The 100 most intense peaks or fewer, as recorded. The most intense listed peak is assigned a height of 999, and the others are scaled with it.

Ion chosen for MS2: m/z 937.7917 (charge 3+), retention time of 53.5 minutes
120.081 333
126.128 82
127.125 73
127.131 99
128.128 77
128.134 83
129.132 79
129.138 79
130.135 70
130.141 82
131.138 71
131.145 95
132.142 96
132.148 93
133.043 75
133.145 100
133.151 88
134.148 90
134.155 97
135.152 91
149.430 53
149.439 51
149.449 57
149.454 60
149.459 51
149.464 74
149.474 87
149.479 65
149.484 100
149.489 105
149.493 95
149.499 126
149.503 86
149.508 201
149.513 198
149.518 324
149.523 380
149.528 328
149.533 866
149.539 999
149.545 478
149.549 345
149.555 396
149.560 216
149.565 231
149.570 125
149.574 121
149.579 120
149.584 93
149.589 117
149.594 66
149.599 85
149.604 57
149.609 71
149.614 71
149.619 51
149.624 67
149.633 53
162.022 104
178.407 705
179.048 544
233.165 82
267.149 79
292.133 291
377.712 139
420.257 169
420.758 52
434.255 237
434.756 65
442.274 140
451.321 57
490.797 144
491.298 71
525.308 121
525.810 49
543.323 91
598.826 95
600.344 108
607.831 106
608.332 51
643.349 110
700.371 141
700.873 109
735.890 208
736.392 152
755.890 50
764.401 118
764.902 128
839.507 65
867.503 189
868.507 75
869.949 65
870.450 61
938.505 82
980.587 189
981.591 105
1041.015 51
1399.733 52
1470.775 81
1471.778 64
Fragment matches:
120.081: F immonium
126.128: reporter
127.125: reporter
127.131: reporter
128.128: reporter
128.134: reporter
129.132: reporter
129.138: reporter
130.135: reporter
130.141: reporter
131.138: reporter
131.145: reporter
132.142: reporter
132.148: reporter
133.043: C(cam) immonium
133.145: reporter
133.151: reporter
134.148: reporter
134.155: reporter
135.152: reporter
179.048: y1
292.133: y2
377.712: b5++
434.255: b6++
434.756: b6++ 13C
442.274: b1
490.797: b7++
491.298: b7++ 13C
525.308: b2-H2O
543.323: b2
598.826: b9-H2O++
600.344: b3
607.831: b9++
608.332: b9++ 13C
643.349: b10++
700.371: b11++
700.873: b11++ 13C
735.890: b12++
736.392: b12++ 13C
755.890: b13-NH3++
764.401: b13++
764.902: b13++ 13C
839.507: a6
867.503: b6
868.507: b6 13C
869.949: b15++
870.450: b15++ 13C
980.587: b7
981.591: b7 13C
1041.015: b19-NH3++
1399.733: b11
1470.775: b12
1471.778: b12 13C
First choice: [+304.2071]-HTGPGILSM[+15.9949]ANAGPNTNGSQFFIC[+57.0215]
Confidence in the match: 0.99
Molecular formula: C115[13C]7H188N32[15N]2O38S2 | Explained intensity: 42% | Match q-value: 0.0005 | Source protein: Peptidyl-prolyl cis-trans isomerase A (PPIA, P62937) | Protein positions: 92-115 | Neutral mass: 2810.353 Da | Termini: one end was not made by the enzyme | Residues whose order the peaks leave open: P4-G5, S8-M9, P14-N15, T16-F22

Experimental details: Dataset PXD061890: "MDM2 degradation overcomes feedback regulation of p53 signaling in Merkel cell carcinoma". Origin (species): Homo sapiens. The digesting enzyme was trypsin. Setup: Orbitrap Fusion Lumos, HCD.